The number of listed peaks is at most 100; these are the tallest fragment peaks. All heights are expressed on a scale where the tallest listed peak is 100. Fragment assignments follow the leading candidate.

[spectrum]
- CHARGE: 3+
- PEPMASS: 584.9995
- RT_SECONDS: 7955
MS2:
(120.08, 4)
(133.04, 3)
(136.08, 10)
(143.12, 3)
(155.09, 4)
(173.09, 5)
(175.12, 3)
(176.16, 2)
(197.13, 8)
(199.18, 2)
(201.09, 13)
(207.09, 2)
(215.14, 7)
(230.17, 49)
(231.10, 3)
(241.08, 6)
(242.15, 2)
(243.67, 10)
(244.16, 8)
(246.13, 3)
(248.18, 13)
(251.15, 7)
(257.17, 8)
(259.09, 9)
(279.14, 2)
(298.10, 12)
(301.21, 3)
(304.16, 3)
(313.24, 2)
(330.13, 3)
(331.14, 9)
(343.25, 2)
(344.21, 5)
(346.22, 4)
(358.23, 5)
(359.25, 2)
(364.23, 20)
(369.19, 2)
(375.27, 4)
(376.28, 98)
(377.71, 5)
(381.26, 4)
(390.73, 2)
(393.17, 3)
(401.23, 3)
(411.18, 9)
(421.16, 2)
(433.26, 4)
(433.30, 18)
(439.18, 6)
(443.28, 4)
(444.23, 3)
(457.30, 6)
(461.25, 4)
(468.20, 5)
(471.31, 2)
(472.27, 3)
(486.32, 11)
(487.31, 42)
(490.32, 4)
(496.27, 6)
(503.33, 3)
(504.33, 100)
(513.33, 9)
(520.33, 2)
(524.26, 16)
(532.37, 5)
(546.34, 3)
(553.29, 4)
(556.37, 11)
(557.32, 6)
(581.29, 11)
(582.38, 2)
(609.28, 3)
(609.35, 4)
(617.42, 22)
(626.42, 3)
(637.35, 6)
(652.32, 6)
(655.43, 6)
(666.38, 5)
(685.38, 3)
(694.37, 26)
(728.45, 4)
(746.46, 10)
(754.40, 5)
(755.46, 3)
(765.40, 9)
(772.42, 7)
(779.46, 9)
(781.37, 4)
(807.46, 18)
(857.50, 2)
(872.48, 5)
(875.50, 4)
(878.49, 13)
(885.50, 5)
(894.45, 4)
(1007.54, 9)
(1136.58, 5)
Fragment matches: 376.28 (y1 +K[TMT6plex]), 504.33 (y2 +Q), 617.42 (y3 +I), 746.46 (y4 +E), 875.50 (y5 +E), 364.23 (b3 +ILH), 524.26 (b4 +C[Carbamidomethyl]), 637.35 (b5 +L), 694.37 (b6 +G), 807.46 (b7 +L), 878.49 (b8 +A), 1007.54 (b9 +E), 1136.58 (b10 +E), 359.25 (y1-NH3), 486.32 (y2-H2O), 487.31 (y2-NH3), 244.16 (y2-NH3++), 728.45 (y4-H2O), 857.50 (y5-H2O), 346.22 (b3-H2O), 199.18 (a2), 496.27 (a4), 609.35 (a5), 666.38 (a6), 779.46 (a7), 173.09 (internal-AE-CO), 201.09 (internal-AE), 231.10 (internal-EE-CO), 241.08 (internal-EE-H2O), 242.15 (internal-IQ), 251.15 (internal-LH), 259.09 (internal-EE), 298.10 (internal-HC[Carbamidomethyl]), 330.13 (internal-AEE), 331.14 (internal-C[Carbamidomethyl]LG), 411.18 (internal-LHC[Carbamidomethyl]), 444.23 (internal-C[Carbamidomethyl]LGL), 468.20 (internal-HC[Carbamidomethyl]LG), 133.04 (immonium C(cam)), 230.17 (intact tag)
Match: ILHC[Carbamidomethyl]LGLAEEIQK[TMT6plex], confident
Modified residues: carbamidomethylation on C4 and a TMT 6/10/11-plex tag on K13
Elemental formula: C75[13C]4H134N19[15N]O22S
Precursor mass error: -2.3 ppm
Share of listed intensity explained: 67%
Backbone bonds with an ion: 10 of 12
Taxon: Homo sapiens
Neutral mass: 1751.977 Da
Stretches of unproven order: I1-H3

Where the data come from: Biological source: Homo sapiens. Sample conditions: material: lung tissue; clinical group: never-smoker lung adenocarcinoma without EGFR or ALK alteration; extract: tryptic peptides, high-pH reversed-phase fraction, global proteome; fraction: 23. enzyme=trypsin. Tandem mass spectra were obtained on Q Exactive by means of HCD fragmentation.